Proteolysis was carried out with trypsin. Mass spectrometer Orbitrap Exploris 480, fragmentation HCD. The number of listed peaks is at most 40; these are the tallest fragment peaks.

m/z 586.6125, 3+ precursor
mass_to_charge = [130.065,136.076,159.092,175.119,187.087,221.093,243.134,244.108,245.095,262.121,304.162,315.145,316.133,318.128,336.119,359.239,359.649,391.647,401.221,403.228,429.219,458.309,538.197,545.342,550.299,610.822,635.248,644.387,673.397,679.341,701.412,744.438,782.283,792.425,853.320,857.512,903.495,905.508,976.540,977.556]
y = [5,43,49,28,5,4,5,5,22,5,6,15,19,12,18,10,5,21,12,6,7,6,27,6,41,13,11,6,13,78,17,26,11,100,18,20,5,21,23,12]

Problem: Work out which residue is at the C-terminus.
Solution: Arginine (R)

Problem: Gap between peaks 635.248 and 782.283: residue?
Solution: The difference is 147.035, which corresponds to methionine (M) with oxidation, residue mass 147.035.

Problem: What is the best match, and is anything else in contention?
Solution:
#1 YGDMAPM(+15.99)AIIEFVER (very strong, 99%)

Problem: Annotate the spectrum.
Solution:
136.076 imm. Y
175.119 y1
221.093 b2
243.134 int(IE)
245.095 int(PM(+15.99))
304.162 y2
316.133 int(APM(+15.99))
336.119 b3
403.228 y3
429.219 int(PM(+15.99)AI)
538.197 b5
550.299 y4
610.822 y10²⁺
635.248 b6
679.341 y5
782.283 b7
792.425 y6
853.320 b8
905.508 y7
976.540 y8
Probably co-isolated: AGWLAQLLGSR, 2+, precursor 586.33. Ions: b3 315.145, y5 545.342, y6 673.397, y7 744.438